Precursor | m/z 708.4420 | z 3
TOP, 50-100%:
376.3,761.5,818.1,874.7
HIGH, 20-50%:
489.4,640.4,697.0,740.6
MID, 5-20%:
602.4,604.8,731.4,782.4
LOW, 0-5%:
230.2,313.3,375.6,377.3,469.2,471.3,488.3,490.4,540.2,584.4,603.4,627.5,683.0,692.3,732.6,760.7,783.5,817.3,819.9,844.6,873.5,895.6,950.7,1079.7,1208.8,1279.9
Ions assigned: [(376.3, "y1"), (377.3, "y1 isotope"), (471.3, "y2-18"), (489.4, "y2"), (490.4, "y2 isotope"), (540.2, "b8(2+)"), (602.4, "y3"), (603.4, "y3 isotope"), (604.8, "b9(2+)"), (627.5, "b4"), (640.4, "b10(2+)"), (692.3, "y10(2+)"), (697.0, "b11(2+)"), (731.4, "y4"), (732.6, "y4 isotope"), (740.6, "b5"), (761.5, "b12(2+)"), (818.1, "b13(2+)"), (844.6, "y5"), (874.7, "b14(2+)"), (950.7, "b7"), (1079.7, "b8"), (1208.8, "b9"), (1279.9, "b10")]
First choice: (tmt)-LANVIPLEQ(deam)AIELLK(tmt)
Probability: 0.99
Alternative assignments: none
Modified residues: a TMT 6/10/11-plex tag on the N-terminus, deamidation on Q9 and a TMT 6/10/11-plex tag on K15
Chemical formula: C93[13C]8H173N19[15N]2O27
Error: +1.1 ppm
Explained intensity: 94%
Backbone bonds with an ion: 10 of 14
Measured neutral mass: 2122.304 Da

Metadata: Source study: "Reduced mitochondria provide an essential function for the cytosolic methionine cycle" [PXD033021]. The biological source of the sample is Paratrimastix pyriformis. Sample conditions: material: cells; tmt channels: differential centrifugation subcellular fractions (LOPIT). Proteins were subjected to digestion with trypsin. Acquisition: CID on Orbitrap Fusion. Low-resolution MS/MS; allow 0.5 m/z on fragment masses.